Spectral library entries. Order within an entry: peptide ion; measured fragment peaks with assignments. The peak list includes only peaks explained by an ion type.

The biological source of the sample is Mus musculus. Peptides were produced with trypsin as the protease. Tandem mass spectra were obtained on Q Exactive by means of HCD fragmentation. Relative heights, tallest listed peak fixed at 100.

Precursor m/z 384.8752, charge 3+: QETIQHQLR
101.07 17 a1
102.06 8 imm. E
110.07 100 imm. H
158.09 9 y1-NH3
175.12 55 y1
241.08 8 b2-NH3
277.16 19 y4 2+
288.20 17 y2
332.68 26 y5-NH3 2+
341.15 7 b3-H2O
341.19 6 y5 2+
378.87 9 parent-H2O 3+
379.21 19 int. IQH
416.26 24 y3
448.26 17 y7 2+
553.32 31 y4
664.35 9 y5-NH3
681.37 13 y5
Assignment confidence: firm

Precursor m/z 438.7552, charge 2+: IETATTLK
102.06 8 imm. E
129.10 20 y1-H2O
130.09 10 y1-NH3
147.11 23 y1
173.09 4 int. TA
215.14 100 a2
225.12 7 b2-H2O
243.13 39 b2
260.20 14 y2
361.25 10 y3
375.19 4 int. TATT
462.29 12 y4
533.33 11 y5
616.36 5 y6-H2O
634.38 79 y6
745.41 18 y7-H2O
746.39 8 y7-NH3
763.42 39 y7
Assignment confidence: firm